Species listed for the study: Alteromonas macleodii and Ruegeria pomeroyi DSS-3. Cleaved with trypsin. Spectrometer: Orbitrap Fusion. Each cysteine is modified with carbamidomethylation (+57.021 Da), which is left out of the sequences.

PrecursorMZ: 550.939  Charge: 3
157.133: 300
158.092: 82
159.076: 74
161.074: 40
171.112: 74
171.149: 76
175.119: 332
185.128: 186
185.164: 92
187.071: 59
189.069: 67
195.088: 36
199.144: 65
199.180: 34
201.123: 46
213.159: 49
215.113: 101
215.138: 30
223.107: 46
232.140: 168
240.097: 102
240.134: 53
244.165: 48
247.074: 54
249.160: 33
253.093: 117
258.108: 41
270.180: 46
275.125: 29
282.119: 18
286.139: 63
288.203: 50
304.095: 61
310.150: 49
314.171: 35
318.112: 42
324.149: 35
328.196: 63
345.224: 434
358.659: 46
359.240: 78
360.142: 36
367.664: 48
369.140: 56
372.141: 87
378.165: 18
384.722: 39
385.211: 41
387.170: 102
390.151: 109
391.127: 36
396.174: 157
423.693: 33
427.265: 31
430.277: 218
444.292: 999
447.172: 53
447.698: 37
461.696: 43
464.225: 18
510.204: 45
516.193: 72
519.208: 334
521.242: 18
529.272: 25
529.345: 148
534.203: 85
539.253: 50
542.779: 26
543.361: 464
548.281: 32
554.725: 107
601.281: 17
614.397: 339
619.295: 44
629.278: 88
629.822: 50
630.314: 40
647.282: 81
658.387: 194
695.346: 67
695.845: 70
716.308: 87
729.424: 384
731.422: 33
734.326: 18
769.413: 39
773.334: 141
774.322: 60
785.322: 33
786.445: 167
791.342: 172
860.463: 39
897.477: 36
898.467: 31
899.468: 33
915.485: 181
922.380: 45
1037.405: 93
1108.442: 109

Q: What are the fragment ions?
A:
| m/z | ion |
|---|---|
| 175.119 | y1+ |
| 232.140 | y2+ |
| 345.224 | y3+ |
| 444.292 | y4+ |
| 543.361 | y5+ |
| 614.397 | y6+ |
| 729.424 | y7+ |
| 860.463 | y8+ |
| 253.093 | b2+ |
| 390.151 | b3+ |
| 447.172 | b4+ |
| 534.203 | b5+ |
| 647.282 | b6+ |
| 324.149 | b6++ |
| 734.326 | b7+ |
| 367.664 | b7++ |
| 791.342 | b8+ |
| 396.174 | b8++ |
| 922.380 | b9+ |
| 461.696 | b9++ |
| 1037.405 | b10+ |
| 519.208 | b10++ |
| 1108.442 | b11+ |
| 554.725 | b11++ |
| 158.092 | y1-NH3+ |
| 215.113 | y2-NH3+ |
| 328.196 | y3-NH3+ |
| 427.265 | y4-NH3+ |
| 899.468 | y9-H2O+ |
| 372.141 | b3-H2O+ |
| 516.193 | b5-H2O+ |
| 629.278 | b6-H2O+ |
| 716.308 | b7-H2O+ |
| 358.659 | b7-H2O++ |
| 773.334 | b8-H2O+ |
| 387.170 | b8-H2O++ |
| 510.204 | b10-H2O++ |
| 619.295 | a6+ |
| 159.076 | int. DA-CO |
| 161.074 | int. GM-CO |
| 171.112 | int. AV |
| 171.149 | int. VV-CO |
| 185.164 | int. VI-CO |
| 187.071 | int. DA |
| 189.069 | int. GM |
| 195.088 | int. HG |
| 199.144 | int. VV |
| 201.123 | int. SL |
| 213.159 | int. VI |
| 247.074 | int. MD |
| 270.180 | int. AVV |
| 275.125 | int. HH |
| 282.119 | int. HGS |
| 286.139 | int. DAV |
| 304.095 | int. GMD |
| 318.112 | int. MDA |
| 391.127 | int. SGMD |

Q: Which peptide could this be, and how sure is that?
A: DHHGSLSGMDAVVIGR 99%

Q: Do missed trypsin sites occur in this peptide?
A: No missed sites.